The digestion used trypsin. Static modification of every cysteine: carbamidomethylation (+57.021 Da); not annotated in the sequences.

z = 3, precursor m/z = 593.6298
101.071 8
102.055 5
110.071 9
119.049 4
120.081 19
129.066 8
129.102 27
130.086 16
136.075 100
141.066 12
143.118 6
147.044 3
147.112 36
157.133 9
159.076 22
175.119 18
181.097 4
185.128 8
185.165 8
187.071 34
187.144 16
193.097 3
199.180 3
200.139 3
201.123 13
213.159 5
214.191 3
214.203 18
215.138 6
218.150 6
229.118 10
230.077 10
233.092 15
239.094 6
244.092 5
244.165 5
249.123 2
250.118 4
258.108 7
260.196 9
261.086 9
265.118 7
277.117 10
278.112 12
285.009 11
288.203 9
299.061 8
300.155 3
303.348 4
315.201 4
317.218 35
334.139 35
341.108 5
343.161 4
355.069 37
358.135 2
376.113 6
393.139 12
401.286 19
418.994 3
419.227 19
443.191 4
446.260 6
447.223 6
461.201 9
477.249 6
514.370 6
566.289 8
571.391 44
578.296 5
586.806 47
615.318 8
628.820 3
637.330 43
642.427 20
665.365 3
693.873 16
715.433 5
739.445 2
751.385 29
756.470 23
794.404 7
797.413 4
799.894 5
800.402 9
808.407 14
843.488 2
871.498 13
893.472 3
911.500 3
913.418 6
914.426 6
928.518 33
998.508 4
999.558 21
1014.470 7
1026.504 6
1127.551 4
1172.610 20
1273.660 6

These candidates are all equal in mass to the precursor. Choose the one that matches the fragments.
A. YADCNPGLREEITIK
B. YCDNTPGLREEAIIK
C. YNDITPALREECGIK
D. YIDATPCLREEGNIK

Final answer: C, YNDITPALREECGIK. Matched ions (b and y): 3 for A, 4 for B, 13 for C and 3 for D.

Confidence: 99%
Peak labels: imm. Y = 136.075, y10 2+ = 586.806, y11 2+ = 637.330, y1 = 147.112, y3 = 317.218, y13 2+ = 751.385, y1-H2O = 129.102, y10 = 1172.610, y1-NH3 = 130.086, y12 2+ = 693.873, y14 2+ = 808.407, b3 = 393.139, b2 = 278.112, y14-NH3 2+ 13C = 800.402, b2-NH3 = 261.086, y2 = 260.196, y11 = 1273.660, b3-NH3 = 376.113, y4 = 477.249, y14-NH3 2+ = 799.894, b10-H2O 2+ = 578.296, imm. E = 102.055, a2 = 250.118, NDI internal = 343.161, y11-NH3 2+ = 628.820